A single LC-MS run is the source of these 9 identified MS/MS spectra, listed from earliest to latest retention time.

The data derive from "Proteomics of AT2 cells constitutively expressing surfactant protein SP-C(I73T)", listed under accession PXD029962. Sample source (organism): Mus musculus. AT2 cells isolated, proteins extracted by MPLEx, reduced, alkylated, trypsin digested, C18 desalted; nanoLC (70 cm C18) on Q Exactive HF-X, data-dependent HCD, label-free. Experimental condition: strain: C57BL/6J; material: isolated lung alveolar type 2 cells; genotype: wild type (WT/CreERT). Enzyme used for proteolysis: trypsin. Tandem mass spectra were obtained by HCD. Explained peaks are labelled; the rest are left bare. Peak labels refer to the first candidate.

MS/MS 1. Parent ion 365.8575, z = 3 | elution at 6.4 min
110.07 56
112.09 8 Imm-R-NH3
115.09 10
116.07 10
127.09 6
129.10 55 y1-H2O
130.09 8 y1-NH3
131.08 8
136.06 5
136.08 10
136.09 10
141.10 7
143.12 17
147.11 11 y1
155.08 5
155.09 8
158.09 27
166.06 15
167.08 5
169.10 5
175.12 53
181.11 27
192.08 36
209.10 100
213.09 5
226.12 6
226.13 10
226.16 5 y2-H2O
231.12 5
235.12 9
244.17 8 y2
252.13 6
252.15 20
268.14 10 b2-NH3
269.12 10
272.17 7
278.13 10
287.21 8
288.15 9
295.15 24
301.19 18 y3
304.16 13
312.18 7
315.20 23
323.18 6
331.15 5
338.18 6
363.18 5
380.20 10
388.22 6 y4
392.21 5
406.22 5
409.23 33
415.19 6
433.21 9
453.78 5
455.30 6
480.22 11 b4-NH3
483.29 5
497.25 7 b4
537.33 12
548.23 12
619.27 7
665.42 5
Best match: QRPDPNSGPK
Probability correct: 90%
Monoisotopic mass: 1094.5469 Da
Precursor mass error: +3.5 ppm
Share of listed intensity explained: 17%
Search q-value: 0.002
Precursor neutral mass: 1094.551 Da
Further peaks fit a co-eluting peptide: KHGGPADEER [z=3] - y1 175.12, y2 304.16, b3 323.18, b4 380.20, y3 433.21, y4 548.23, y5 619.27

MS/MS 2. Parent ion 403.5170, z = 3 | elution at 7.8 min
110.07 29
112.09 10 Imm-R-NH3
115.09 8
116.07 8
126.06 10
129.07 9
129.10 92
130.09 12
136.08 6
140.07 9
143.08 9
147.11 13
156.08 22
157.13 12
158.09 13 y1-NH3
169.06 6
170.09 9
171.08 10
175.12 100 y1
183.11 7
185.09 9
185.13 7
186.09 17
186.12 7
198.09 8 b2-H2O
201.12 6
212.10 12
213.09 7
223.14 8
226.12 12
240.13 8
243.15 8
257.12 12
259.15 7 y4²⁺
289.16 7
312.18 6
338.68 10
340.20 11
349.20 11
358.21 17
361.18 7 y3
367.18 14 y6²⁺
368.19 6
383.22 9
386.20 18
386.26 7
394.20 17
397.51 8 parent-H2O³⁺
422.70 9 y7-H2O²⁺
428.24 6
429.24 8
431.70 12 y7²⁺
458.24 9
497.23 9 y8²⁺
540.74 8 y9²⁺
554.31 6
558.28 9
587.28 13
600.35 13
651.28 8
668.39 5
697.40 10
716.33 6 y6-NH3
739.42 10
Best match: QSMESERADR
Probability correct: 99%
Monoisotopic mass: 1207.5251 Da
Precursor mass error: +3.3 ppm
Share of listed intensity explained: 26%
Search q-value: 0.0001
Precursor neutral mass: 1207.529 Da

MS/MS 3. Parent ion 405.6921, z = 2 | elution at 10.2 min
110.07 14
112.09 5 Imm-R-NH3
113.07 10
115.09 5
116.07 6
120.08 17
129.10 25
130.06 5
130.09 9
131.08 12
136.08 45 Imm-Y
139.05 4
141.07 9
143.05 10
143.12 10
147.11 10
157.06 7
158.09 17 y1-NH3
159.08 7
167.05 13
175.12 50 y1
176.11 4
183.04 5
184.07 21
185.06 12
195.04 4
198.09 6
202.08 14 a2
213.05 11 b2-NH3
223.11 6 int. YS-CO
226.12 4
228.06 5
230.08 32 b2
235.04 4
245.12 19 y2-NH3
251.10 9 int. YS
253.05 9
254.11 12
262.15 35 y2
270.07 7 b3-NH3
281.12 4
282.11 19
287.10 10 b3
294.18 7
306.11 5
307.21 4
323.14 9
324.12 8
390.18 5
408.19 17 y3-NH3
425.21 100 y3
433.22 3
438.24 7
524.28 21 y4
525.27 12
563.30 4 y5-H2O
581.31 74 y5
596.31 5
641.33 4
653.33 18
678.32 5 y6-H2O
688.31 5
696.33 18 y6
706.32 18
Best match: NDGVYSR
Probability correct: 99%
Monoisotopic mass: 809.3668 Da
Precursor mass error: +3.5 ppm
Share of listed intensity explained: 56%
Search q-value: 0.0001
Precursor neutral mass: 809.370 Da

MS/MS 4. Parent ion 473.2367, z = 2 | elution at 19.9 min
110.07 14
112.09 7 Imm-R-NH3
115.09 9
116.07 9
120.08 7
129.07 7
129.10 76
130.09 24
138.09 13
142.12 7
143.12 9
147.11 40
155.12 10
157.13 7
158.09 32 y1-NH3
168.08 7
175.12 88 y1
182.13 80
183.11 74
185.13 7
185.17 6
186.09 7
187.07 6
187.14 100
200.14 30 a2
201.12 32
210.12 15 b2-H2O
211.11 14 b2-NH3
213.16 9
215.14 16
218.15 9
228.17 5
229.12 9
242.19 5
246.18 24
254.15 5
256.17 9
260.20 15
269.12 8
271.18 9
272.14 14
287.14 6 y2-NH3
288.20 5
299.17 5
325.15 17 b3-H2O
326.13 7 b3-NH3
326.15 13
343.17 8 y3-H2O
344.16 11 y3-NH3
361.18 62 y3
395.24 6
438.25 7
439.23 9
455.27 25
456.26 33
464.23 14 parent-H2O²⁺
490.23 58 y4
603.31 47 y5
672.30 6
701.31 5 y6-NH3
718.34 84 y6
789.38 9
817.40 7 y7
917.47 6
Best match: QVDLEGER
Probability correct: 99%
Monoisotopic mass: 944.4563 Da
Precursor mass error: +2.7 ppm
Share of listed intensity explained: 39%
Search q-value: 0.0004
Precursor neutral mass: 944.459 Da

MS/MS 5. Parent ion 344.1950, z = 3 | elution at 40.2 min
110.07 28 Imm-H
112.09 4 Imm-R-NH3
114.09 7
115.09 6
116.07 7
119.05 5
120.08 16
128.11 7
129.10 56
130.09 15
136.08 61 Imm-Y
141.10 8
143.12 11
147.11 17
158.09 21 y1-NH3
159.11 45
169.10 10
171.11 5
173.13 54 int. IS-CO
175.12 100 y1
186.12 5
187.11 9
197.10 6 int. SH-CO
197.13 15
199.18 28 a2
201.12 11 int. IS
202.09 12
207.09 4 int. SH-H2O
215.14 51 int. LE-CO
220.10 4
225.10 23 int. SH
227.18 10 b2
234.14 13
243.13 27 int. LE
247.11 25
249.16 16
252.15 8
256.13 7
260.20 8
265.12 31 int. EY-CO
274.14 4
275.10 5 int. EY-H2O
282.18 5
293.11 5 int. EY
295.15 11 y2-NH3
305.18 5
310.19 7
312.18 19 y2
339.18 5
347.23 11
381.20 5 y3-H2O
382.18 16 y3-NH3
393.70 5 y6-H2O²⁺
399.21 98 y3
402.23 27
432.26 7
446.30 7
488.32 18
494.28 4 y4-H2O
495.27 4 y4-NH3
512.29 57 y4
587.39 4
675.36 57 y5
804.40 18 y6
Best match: ILEYISHR
Probability correct: 99%
Monoisotopic mass: 1029.5607 Da
Precursor mass error: +2.4 ppm
Share of listed intensity explained: 64%
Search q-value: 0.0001
Precursor neutral mass: 1029.563 Da

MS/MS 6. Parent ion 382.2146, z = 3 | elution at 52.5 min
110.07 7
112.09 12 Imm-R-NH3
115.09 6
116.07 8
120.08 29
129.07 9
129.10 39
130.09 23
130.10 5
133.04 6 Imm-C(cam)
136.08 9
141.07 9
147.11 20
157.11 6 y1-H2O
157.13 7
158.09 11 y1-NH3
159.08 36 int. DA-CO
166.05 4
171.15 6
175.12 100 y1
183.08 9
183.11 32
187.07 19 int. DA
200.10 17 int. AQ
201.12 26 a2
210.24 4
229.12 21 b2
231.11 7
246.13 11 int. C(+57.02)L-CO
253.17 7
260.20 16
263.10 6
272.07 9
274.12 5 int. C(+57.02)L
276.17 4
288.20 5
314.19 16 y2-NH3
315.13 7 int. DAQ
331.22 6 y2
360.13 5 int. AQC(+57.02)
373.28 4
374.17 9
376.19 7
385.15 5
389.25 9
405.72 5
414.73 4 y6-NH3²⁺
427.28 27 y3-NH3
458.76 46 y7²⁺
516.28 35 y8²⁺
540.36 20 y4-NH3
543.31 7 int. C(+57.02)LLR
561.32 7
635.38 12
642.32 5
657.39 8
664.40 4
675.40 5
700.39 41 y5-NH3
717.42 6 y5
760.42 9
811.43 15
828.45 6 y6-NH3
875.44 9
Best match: LDAQC(+57.02)LLRR
Probability correct: 99%
Monoisotopic mass: 1143.6183 Da
Precursor mass error: +3.2 ppm
Share of listed intensity explained: 56%
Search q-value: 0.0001
Precursor neutral mass: 1143.622 Da

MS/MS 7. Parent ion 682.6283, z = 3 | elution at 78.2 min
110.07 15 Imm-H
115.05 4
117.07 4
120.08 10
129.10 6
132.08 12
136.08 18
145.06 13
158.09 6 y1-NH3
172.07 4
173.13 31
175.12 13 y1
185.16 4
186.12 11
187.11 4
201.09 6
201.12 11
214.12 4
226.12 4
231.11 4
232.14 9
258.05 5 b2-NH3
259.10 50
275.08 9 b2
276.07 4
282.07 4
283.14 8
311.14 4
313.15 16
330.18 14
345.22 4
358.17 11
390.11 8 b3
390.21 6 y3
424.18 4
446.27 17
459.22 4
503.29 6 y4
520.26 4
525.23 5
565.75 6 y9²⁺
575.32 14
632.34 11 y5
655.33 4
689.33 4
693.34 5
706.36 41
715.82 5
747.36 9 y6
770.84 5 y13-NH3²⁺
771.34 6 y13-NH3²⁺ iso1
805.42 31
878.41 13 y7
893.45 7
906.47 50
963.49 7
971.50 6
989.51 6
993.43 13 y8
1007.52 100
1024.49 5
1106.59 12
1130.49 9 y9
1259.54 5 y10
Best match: NC(+57.02)DVQGLEHDMDEINTR
Probability correct: 99%
Monoisotopic mass: 2044.8579 Da
Precursor mass error: +2.5 ppm
Share of listed intensity explained: 19%
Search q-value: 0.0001
Precursor neutral mass: 2044.863 Da

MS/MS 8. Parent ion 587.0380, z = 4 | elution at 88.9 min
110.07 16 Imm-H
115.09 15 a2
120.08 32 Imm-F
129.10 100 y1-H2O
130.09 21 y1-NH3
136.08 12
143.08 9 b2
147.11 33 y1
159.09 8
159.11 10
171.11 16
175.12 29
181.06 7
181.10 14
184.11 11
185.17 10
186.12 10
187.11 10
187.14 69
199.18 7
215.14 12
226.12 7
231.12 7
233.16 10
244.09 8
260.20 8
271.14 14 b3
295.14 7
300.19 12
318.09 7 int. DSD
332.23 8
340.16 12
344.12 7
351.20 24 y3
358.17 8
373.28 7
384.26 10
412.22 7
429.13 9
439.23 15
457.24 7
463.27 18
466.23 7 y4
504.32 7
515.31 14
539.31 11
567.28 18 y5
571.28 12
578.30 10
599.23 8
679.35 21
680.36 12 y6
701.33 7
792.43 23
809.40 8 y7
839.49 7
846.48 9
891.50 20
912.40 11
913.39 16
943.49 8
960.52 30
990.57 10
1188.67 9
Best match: AAQDSDLVKHEVDQELTDGFK
Probability correct: 90%
Monoisotopic mass: 2344.1183 Da
Precursor mass error: +2.0 ppm
Share of listed intensity explained: 34%
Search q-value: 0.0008
Precursor neutral mass: 2344.123 Da
Further peaks fit a co-eluting peptide: TLNNDIMLIK [z=2] - b2 215.14, y2 260.20, y3 373.28, y4 504.32, y7 846.48, y8 960.52

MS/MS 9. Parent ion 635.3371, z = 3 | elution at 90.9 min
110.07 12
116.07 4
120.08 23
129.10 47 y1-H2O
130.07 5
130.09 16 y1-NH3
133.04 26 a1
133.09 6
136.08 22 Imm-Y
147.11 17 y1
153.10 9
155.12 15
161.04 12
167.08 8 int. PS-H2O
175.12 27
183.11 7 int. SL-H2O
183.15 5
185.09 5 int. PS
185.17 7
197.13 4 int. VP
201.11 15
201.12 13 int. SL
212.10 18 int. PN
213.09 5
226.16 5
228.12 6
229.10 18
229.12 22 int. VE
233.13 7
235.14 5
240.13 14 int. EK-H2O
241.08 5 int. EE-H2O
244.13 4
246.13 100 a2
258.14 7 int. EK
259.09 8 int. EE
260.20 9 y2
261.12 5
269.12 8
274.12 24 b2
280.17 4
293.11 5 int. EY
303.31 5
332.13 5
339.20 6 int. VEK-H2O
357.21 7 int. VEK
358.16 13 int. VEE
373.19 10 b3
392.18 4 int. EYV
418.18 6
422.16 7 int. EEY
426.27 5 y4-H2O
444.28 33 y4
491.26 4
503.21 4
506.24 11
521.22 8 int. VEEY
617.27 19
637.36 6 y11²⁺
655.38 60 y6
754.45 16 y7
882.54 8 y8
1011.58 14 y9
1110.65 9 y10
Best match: C(+57.02)LVEEYVEKVPNPSLK
Probability correct: 99%
Monoisotopic mass: 1902.9761 Da
Precursor mass error: +7.0 ppm
Share of listed intensity explained: 69%
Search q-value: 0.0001
Precursor neutral mass: 1902.989 Da